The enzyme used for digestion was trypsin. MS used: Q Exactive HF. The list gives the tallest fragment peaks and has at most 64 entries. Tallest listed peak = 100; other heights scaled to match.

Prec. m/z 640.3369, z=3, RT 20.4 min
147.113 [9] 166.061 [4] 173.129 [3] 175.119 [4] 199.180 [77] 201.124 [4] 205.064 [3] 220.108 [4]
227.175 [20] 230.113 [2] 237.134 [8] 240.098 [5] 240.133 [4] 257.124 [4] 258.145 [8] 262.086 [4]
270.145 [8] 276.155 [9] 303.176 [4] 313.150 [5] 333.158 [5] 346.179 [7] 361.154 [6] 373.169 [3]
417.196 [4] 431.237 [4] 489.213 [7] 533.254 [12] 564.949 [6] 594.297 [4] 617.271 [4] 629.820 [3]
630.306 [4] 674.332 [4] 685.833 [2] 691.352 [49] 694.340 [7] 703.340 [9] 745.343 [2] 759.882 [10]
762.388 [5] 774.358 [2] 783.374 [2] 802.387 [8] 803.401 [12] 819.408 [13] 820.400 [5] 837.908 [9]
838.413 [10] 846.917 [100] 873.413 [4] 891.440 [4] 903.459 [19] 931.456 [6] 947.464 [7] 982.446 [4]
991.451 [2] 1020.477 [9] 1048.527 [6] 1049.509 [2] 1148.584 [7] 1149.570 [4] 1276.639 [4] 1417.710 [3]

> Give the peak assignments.
y1 (147.113); int IS-CO (173.129); a2 (199.180); int IS (201.124); b2 (227.175); y2-H2O (258.145); y2 (276.155); int SSIE (417.196); y5 (533.254); y15+++ (564.949); b11++ (629.820); y11-NH3++ (630.306); y12-H2O++ (694.340); y12++ (703.340); y13++ (759.882); y7 (762.388); y14++ (803.401); y15-H2O++ (837.908); y15-NH3++ (838.413); y15++ (846.917); y8 (891.440); y16++ (903.459); y9 (1020.477); y10 (1148.584); y11 (1276.639)

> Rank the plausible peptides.
  IISSIEQKEETKGAEEK | near certain
Apparently also in the isolation window: M(+15.99)GGVQQQQTQQPYQQR [z=3] - y1 (175.119); b2 (205.064); b3 (262.086); y2 (303.176); b4 (361.154); y3 (431.237); b5 (489.213); y4 (594.297); b6 (617.271); y5 (691.352); y6 (819.408); y7 (947.464)